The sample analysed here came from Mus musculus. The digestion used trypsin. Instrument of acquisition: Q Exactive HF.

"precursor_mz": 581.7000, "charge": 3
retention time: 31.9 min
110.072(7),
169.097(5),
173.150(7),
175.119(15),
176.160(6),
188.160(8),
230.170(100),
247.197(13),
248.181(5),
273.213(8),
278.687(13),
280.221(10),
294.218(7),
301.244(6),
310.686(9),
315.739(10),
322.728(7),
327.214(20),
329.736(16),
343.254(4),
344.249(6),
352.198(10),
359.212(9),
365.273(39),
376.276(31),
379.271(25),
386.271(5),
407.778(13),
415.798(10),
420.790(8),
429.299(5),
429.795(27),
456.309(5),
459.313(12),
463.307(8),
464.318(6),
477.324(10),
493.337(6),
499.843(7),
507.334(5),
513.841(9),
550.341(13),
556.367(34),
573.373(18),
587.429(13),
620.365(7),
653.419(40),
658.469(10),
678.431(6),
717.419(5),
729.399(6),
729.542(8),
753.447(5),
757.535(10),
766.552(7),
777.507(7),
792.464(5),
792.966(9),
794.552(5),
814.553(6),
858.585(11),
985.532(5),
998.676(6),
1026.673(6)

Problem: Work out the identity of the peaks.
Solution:
mz,ion
376.276,y1+
620.365,y3+
310.686,y3++
717.419,y4+
359.212,y4++
587.429,b1+
294.218,b1++
658.469,b2+
329.736,b2++
757.535,b3+
379.271,b3++
858.585,b4+
429.795,b4++
1026.673,b6+
513.841,b6++
459.313,y2-CH4SO+
556.367,y3-CH4SO+
278.687,y3-CH4SO++
653.419,y4-CH4SO+
327.214,y4-CH4SO++
420.790,b4-H2O++
729.542,a3+
998.676,a6+
230.170,intact tag

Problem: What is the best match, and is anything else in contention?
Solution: (tmt)-K(tmt)AVTPAPPM(ox)K(tmt)
Posterior probability: 0.99

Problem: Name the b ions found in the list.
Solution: b1, b2, b3, b4 and b6.